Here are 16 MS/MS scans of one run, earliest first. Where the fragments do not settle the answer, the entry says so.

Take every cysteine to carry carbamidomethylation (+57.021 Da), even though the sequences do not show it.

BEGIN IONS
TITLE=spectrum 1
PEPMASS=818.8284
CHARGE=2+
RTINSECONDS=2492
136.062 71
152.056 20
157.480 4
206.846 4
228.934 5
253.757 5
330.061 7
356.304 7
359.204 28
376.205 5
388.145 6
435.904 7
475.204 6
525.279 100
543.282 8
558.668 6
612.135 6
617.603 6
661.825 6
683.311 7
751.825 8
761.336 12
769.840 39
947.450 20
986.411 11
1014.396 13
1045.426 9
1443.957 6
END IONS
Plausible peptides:
1. SSSGSWGNGGHPS(+79.97)PSR, 60%
Observed mass: 1635.642 Da
Peak assignments:
  359.20 y(3)+
  388.15 b(5)-H2O+
  525.28 y(5)-H3PO4+
  769.84 parent-H3PO4++
  947.45 y(10)-H3PO4+
  986.41 a(11)+
  1014.40 b(11)+
  1045.43 y(10)+

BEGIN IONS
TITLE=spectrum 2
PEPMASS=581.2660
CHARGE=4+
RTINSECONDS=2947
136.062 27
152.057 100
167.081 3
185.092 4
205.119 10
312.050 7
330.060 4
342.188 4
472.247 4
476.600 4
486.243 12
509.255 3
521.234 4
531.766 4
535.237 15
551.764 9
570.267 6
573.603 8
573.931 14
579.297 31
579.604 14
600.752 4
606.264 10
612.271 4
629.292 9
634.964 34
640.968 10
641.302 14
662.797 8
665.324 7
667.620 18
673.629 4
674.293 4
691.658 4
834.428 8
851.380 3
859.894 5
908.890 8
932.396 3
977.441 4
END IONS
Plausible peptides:
1. RGQPAS(+79.97)PSAHMVSHSHSPSVVS, 85%
Observed mass: 2321.035 Da; Stretches of unproven order: R1-Q3, P4-A9, V12-S17, P18-S19, V21-S22
Peak assignments:
  205.12 y(2)+
  342.19 b(3)+
  486.24 b(10)-H3PO4++
  535.24 b(10)++
  551.76 b(11)-H3PO4++
  579.30 b(6)-H3PO4+
  600.75 b(11)++
  612.27 b(17)+++
  673.63 b(19)+++
  834.43 b(9)-H3PO4+
  908.89 b(17)-H2O++
  932.40 b(9)+

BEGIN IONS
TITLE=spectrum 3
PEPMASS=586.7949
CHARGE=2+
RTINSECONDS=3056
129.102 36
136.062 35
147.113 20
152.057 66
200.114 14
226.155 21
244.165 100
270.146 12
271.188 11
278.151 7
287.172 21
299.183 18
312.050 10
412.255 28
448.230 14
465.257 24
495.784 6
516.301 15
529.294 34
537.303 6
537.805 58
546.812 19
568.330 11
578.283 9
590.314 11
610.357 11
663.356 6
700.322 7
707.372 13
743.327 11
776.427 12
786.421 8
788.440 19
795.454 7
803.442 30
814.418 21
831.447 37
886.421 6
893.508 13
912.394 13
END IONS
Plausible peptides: no confident match
Observed mass: 1171.575 Da

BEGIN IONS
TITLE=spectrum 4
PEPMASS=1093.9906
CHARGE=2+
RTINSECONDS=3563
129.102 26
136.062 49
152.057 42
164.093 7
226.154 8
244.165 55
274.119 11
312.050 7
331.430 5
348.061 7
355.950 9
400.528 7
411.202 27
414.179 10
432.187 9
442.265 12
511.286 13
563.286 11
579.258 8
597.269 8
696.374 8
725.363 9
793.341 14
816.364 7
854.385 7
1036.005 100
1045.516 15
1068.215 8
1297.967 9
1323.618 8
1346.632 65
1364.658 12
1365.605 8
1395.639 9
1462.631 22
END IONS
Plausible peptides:
1. FSGFSAKPNNSGEAPSS(+79.97)PTPK, 55%
2. FSGFSAKPNNSGEAPSSPT(+79.97)PK, 20%
3. FSGFSAKPNNSGEAPS(+79.97)SPTPK, 15%
Observed mass: 2185.967 Da
Peak assignments (top candidate):
  129.10 y(1)-H2O+
  226.15 y(2)-H2O+
  244.17 y(2)+
  274.12 b(3)-H2O+
  442.27 y(4)+
  511.29 y(5)-H3PO4+
  579.26 b(6)-H2O+
  597.27 b(6)+
  725.36 b(7)+
  793.34 y(7)+
  1323.62 b(13)+
  1364.66 y(14)-H3PO4+
  1462.63 y(14)+

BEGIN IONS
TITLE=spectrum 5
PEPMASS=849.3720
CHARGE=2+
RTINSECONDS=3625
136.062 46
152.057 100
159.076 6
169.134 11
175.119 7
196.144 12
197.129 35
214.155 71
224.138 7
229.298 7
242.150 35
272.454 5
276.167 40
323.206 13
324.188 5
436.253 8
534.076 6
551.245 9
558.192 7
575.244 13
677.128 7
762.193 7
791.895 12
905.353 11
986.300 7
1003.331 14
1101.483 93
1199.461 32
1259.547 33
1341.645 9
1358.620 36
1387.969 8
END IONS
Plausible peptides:
1. QIVGTPVNSEDS(+79.97)DTR, 98%
Observed mass: 1696.729 Da; Stretches of unproven order: Q1-I2, V3-T5, P6-V7, N8-D11, S12-D13
Peak assignments:
  159.08 int(GT)
  169.13 int(PV-CO)
  175.12 y(1)+
  197.13 int(PV)
  214.16 a(2)+
  224.14 b(2)-H2O+
  242.15 b(2)+
  276.17 y(2)+
  323.21 b(3)-H2O+
  551.25 y(10)-H3PO4++
  558.19 y(4)+
  575.24 y(5)-H3PO4+
  905.35 y(8)-H3PO4+
  1003.33 y(8)+
  1101.48 y(10)-H3PO4+
  1199.46 y(10)+
  1259.55 y(12)-H3PO4+
  1358.62 y(13)-H3PO4+

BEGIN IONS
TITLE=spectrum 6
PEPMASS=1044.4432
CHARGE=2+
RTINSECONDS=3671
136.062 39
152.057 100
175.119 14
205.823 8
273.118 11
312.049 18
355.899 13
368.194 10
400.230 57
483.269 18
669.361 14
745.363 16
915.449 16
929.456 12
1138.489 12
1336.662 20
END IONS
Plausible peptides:
1. QGSITS(+79.97)PQANEQSVT(+79.97)PQR, 75%
2. QGSIT(+79.97)SPQANEQSVT(+79.97)PQR, 10%
Observed mass: 2086.872 Da
Peak assignments (top candidate):
  175.12 y(1)+
  273.12 b(3)+
  368.19 b(4)-H2O+
  400.23 y(3)+
  483.27 y(4)-H3PO4+
  669.36 y(6)-H3PO4+
  1138.49 y(9)+
  1336.66 y(12)-H3PO4+

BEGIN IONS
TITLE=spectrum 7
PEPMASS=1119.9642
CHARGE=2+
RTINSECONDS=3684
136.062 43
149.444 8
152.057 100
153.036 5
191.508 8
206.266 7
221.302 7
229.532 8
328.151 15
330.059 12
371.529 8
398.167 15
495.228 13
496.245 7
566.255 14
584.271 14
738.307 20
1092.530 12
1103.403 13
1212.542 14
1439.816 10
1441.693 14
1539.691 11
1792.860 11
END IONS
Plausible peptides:
1. EGAASPAPETPQPTS(+79.97)PETS(+79.97)PK, 40%
2. EGAASPAPETPQPTS(+79.97)PET(+79.97)SPK, 10%
Observed mass: 2237.914 Da
Peak assignments (top candidate):
  328.15 int(PET)
  398.17 b(5)-H2O+
  495.23 b(6)-H2O+
  566.26 b(7)-H2O+
  584.27 b(7)+
  738.31 y(6)+
  1103.40 y(9)+

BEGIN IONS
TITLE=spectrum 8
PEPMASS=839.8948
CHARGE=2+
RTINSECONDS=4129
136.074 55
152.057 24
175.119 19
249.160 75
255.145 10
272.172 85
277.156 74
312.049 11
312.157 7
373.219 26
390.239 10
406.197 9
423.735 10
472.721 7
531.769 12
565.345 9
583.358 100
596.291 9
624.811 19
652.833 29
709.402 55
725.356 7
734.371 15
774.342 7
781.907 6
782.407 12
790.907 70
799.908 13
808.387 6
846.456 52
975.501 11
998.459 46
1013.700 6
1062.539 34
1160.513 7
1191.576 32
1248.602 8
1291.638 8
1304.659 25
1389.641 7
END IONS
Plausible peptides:
1. IYLESEHGS(+79.97)PLTPR, 99%
Observed mass: 1677.775 Da; Stretches of unproven order: I1-Y2, S5-E6, H7-S9, P10-L11
Peak assignments:
  136.07 Y immonium
  175.12 y(1)+
  249.16 a(2)+
  255.15 y(2)-NH3+
  272.17 y(2)+
  277.16 b(2)+
  373.22 y(3)+
  390.24 b(3)+
  406.20 int(YLE)
  423.74 y(8)-H3PO4++
  472.72 y(8)++
  531.77 y(10)-H3PO4++
  565.35 y(5)-H2O+
  583.36 y(5)+
  596.29 y(11)-H3PO4++
  652.83 y(12)-H3PO4++
  709.40 y(7)-H3PO4+
  734.37 y(13)-H3PO4++
  790.91 parent-H3PO4++
  846.46 y(8)-H3PO4+
  975.50 y(9)-H3PO4+
  998.46 b(9)-H3PO4+
  1062.54 y(10)-H3PO4+
  1160.51 y(10)+
  1191.58 y(11)-H3PO4+
  1304.66 y(12)-H3PO4+

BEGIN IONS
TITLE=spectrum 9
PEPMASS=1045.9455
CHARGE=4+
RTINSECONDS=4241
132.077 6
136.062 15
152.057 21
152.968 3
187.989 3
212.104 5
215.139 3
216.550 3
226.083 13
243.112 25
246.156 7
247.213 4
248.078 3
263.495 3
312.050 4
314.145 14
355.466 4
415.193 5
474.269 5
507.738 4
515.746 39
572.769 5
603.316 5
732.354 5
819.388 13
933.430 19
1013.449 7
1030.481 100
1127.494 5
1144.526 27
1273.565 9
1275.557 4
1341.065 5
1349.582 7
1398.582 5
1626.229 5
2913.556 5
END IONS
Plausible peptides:
1. NQATSATSEKDNDDDQS(+79.97)DKGTYTIELENPNSEEVEAR, 20%
2. NQATSATS(+79.97)EKDNDDDQSDKGTYTIELENPNSEEVEAR, 20%
3. NQATS(+79.97)ATSEKDNDDDQSDKGTYTIELENPNSEEVEAR, 15%
4. NQATSATSEKDNDDDQSDKGTYT(+79.97)IELENPNSEEVEAR, 10%
Observed mass: 4179.753 Da
Peak assignments (top candidate):
  212.10 int(NP)
  215.14 int(TI)
  226.08 b(2)-NH3+
  243.11 b(2)+
  246.16 y(2)+
  314.15 b(3)+
  415.19 b(4)+
  474.27 y(4)+
  515.75 y(9)++
  572.77 y(10)++
  603.32 y(5)+
  732.35 y(6)+
  819.39 y(7)+
  933.43 y(8)+
  1013.45 y(9)-NH3+
  1030.48 y(9)+
  1127.49 y(10)-NH3+
  1144.53 y(10)+
  1273.57 y(11)+

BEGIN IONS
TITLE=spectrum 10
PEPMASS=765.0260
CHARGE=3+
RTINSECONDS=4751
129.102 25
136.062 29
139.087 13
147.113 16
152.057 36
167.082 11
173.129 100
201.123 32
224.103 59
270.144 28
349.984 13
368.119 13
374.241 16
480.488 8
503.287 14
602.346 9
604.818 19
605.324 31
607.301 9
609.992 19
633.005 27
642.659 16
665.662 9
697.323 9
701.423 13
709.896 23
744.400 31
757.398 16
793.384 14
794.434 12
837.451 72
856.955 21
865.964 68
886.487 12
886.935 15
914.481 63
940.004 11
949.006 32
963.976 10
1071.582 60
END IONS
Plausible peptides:
1. TVS(+79.97)PGSVS(+79.97)PIHGQGQVVENLK, 95%
Observed mass: 2292.056 Da; Stretches of unproven order: T1-V2, P4-V7, P9-I10, G12-Q13, G14-Q15, N19-L20
Peak assignments:
  129.10 y(1)-H2O+
  147.11 y(1)+
  173.13 a(2)+
  201.12 b(2)+
  270.14 b(3)-H3PO4+
  368.12 b(3)+
  374.24 y(3)+
  503.29 y(4)+
  602.35 y(5)+
  604.82 y(11)++
  642.66 y(18)+++
  701.42 y(6)+
  709.90 y(13)++
  744.40 y(14)-H3PO4++
  793.38 y(14)++
  837.45 y(16)-H3PO4++
  865.96 y(17)-H3PO4++
  886.49 y(8)+
  914.48 y(18)-H3PO4++
  1071.58 y(10)+

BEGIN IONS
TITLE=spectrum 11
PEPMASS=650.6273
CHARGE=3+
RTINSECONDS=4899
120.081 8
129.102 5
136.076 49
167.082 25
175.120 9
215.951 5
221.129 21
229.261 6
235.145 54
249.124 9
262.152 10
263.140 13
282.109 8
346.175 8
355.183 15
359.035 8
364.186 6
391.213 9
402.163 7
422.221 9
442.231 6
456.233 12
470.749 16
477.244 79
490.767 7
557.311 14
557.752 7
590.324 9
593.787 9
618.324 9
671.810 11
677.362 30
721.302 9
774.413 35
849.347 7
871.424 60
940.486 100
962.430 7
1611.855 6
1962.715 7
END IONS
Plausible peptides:
1. VYTFTDNAPS(+79.97)PSIGSASR, 99%
Observed mass: 1948.860 Da; Stretches of unproven order: V1-Y2, F4-S10, G14-A16
Peak assignments:
  120.08 F immonium
  136.08 Y immonium
  175.12 y(1)+
  221.13 int(TF-CO)
  235.15 a(2)+
  249.12 int(TF)
  262.15 y(2)+
  263.14 b(2)+
  346.18 b(3)-H2O+
  364.19 b(3)+
  402.16 int(TDNA)
  422.22 y(9)-H3PO4++
  442.23 int(PSIGS)
  470.75 y(10)-H3PO4++
  477.24 y(5)+
  590.32 y(6)+
  677.36 y(7)+
  774.41 y(8)+
  940.49 y(10)-H3PO4+

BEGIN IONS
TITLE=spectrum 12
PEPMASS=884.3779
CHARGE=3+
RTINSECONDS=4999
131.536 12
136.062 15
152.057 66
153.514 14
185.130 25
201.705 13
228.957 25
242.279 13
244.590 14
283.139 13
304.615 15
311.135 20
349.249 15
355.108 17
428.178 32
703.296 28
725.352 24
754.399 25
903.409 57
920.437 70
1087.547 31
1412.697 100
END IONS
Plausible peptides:
1. S(+79.97)CDGQALPSQDPEVALSLSCGHSR, 60%
Observed mass: 2650.112 Da
Peak assignments:
  185.13 int(AL)
  428.18 int(PSQD)
  703.30 y(6)+
  903.41 y(8)+
  920.44 y(17)++
  1412.70 y(13)+

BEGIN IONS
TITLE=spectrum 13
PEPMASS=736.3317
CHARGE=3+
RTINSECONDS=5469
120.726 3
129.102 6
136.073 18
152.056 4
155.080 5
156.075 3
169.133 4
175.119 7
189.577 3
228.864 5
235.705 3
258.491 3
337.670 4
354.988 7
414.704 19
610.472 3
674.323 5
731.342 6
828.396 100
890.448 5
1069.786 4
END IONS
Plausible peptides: unknown
Observed mass: 2205.973 Da

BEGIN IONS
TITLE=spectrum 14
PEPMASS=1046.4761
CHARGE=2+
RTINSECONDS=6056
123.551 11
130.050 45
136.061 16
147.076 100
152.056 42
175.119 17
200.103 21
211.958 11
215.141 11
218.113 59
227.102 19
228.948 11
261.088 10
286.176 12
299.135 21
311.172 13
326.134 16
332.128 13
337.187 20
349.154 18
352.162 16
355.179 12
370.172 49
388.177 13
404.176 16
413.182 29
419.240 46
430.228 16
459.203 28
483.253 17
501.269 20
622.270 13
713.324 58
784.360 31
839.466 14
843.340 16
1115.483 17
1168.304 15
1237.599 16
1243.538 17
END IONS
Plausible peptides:
1. ISQTAPEWTAQAMEAQMAQ, 90%
Observed mass: 2090.938 Da; Stretches of unproven order: I1-T4, P6-Q16
Peak assignments:
  130.05 y(1)-NH3+
  147.08 y(1)+
  200.10 y(2)-H2O+
  218.11 y(2)+
  311.17 b(3)-H2O+
  332.13 y(3)-NH3+
  349.15 y(3)+
  413.18 int(PEW)
  430.23 b(4)+
  459.20 y(4)-H2O+
  483.25 b(5)-H2O+
  501.27 b(5)+
  713.32 int(PEWTAQ)

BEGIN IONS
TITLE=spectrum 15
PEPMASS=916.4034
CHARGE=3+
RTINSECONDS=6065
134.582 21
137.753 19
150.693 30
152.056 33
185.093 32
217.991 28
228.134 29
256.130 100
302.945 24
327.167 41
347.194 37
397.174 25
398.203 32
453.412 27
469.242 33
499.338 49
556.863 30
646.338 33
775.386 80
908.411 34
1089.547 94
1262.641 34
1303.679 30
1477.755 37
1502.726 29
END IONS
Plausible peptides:
1. MTNNEDSLS(+79.97)PTSSTLSNLELDAAEK, 65%
2. MTNNEDS(+79.97)LSPTSSTLSNLELDAAEK, 15%
3. MT(+79.97)NNEDSLSPTSSTLSNLELDAAEK, 5%
Observed mass: 2746.188 Da
Peak assignments (top candidate):
  347.19 y(3)+
  646.34 y(6)+
  775.39 y(7)+
  1089.55 y(10)+
  1303.68 y(12)+
  1477.76 y(14)+

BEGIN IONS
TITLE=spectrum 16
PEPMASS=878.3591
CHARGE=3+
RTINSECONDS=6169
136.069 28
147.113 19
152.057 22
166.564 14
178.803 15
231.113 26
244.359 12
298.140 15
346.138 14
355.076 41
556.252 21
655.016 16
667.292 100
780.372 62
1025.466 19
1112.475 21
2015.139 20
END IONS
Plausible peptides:
1. QFSPSGYLS(+79.97)DTEESNMICQTMK, 20%
2. QFSPS(+79.97)GYLSDTEESNMICQTMK, 15%
3. QFSPSGYLSDT(+79.97)EESNMICQTMK, 10%
4. QFSPSGY(+79.97)LSDTEESNMICQTMK, 10%
Observed mass: 2632.055 Da
Peak assignments (top candidate):
  147.11 y(1)+
  346.14 b(3)-NH3+
  667.29 y(5)+
  780.37 y(6)+
  1025.47 y(8)+
  1112.48 y(9)+

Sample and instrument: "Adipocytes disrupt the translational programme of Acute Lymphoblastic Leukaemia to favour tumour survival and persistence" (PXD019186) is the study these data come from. The sample comes from Homo sapiens. The study asks how bone marrow adipocytes change the signalling of acute lymphoblastic leukaemia cells. Nalm-6 cells were co-cultured with 3T3-L1 adipocytes or pre-adipocytes for 24 or 72 h, then profiled by label-free phosphoproteomics. There were two biological replicates per condition, each injected twice. Recorded for this sample: strain: Nalm-6; material: leukaemia cells isolated from co-culture; health: acute lymphoblastic leukaemia; medium: RPMI 1640 with 10% FBS; extract: phosphopeptides (TiO2 enrichment). Peptides were generated by digestion with trypsin. Recorded on Q Exactive.